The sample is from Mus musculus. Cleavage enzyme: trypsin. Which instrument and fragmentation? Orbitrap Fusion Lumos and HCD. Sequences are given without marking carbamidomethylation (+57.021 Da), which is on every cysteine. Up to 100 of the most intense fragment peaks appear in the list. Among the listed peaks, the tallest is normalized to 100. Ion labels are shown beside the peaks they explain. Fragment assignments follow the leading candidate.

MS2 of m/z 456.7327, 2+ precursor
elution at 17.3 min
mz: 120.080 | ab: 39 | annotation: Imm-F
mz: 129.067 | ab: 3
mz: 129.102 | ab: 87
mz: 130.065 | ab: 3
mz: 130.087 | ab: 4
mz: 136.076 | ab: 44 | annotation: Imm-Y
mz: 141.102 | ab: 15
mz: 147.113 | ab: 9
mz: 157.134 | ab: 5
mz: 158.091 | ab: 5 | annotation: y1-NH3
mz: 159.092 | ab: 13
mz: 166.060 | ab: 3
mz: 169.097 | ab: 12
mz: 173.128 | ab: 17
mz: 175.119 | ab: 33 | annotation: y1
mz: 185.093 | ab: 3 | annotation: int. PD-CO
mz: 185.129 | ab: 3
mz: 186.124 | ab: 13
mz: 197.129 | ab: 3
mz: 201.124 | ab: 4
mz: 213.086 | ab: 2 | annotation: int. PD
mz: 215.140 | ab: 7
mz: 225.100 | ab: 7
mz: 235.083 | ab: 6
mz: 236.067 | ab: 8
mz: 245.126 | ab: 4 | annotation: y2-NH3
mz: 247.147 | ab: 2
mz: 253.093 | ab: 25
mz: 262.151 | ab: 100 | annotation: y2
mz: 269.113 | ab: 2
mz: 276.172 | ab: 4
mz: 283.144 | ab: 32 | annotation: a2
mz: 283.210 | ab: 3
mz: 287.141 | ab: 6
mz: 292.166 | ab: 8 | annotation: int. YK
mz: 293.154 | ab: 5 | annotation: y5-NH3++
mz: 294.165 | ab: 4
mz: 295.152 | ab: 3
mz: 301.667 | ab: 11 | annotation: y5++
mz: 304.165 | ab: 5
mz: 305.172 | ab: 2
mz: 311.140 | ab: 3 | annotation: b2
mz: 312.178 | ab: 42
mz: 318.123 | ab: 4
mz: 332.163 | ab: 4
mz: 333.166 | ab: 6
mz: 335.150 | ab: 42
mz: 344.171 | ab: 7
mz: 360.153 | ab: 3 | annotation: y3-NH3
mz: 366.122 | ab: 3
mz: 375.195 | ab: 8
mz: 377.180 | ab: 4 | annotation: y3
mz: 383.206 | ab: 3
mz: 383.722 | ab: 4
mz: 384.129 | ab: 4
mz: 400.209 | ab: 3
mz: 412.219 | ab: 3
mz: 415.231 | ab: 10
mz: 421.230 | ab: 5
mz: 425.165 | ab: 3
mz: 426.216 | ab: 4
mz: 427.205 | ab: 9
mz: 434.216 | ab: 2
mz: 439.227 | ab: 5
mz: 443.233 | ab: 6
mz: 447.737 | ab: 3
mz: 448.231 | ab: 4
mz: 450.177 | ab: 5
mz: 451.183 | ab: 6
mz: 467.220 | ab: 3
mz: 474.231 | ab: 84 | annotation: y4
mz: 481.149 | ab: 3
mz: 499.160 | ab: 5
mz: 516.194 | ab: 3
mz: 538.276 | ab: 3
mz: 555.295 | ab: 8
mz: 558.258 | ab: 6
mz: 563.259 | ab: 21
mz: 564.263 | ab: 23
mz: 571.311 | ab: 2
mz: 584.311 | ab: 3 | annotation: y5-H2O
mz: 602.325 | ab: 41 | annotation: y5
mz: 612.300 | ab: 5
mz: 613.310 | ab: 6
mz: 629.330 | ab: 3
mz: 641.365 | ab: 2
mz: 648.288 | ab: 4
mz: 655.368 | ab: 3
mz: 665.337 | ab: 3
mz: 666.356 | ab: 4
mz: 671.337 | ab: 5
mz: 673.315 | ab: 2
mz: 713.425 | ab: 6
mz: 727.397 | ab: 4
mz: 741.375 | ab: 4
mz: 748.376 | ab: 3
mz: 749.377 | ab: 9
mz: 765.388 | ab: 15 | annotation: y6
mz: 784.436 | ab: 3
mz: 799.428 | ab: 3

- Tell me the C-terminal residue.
  It is arginine (R).

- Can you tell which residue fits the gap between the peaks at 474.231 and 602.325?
  Subtraction gives 128.094, which matches the residue mass of lysine (K) (128.095).

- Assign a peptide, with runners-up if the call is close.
  FYKPDSR (very high, 99%)

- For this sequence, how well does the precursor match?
  By calculation the m/z is 456.7323, which means an error of +0.8 ppm.